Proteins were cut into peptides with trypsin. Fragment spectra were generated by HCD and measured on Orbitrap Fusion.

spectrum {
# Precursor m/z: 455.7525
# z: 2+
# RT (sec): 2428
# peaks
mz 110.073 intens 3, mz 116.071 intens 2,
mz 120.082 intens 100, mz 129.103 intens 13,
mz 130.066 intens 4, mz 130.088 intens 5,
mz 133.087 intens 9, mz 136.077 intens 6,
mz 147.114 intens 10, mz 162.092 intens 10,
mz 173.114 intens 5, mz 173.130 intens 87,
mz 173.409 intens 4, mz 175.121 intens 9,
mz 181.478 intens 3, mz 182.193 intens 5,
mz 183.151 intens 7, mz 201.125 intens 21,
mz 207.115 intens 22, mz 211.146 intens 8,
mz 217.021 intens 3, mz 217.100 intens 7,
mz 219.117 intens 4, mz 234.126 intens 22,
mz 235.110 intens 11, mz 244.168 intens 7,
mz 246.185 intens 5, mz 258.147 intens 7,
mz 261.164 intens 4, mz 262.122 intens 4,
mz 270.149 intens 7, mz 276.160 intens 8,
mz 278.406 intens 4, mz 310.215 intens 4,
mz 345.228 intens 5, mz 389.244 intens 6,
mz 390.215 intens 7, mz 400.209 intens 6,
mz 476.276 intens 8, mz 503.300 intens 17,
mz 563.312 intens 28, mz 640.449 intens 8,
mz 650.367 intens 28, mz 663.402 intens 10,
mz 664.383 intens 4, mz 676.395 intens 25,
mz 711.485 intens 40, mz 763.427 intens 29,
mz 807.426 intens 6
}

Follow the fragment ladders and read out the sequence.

Precursor record: m/z 455.7525 | charge 2+ | neutral mass 909.490 Da.

We read the y series from the C-terminus, starting from water plus a proton (19.018):
y1 147.114: +128.096 = K
y2 276.160: +129.046 = E
y3 389.244: +113.084 = L/I
y4 476.276: +87.032 = S
y5 563.312: +87.036 = S
y6 676.395: +113.083 = L/I
y7 763.427: +87.032 = S
Remaining mass between the last y ion and MH+: 147.07 = F

We match the spectrum to FSISSLEK, calculated mass 909.481 Da. The masses do not tell L from I, so that choice is not read from the ladders.

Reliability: 99%
Annotation: y1 (147.114); y2 (276.160); y3 (389.244); y4 (476.276); y5 (563.312); y6 (676.395); y7 (763.427); b2 (235.110); y1-H2O (129.103); y1-NH3 (130.088); y2-H2O (258.147); b2-H2O (217.100); a2 (207.115); internal-SI-CO (173.130); internal-SI (201.125); Imm-F (120.082)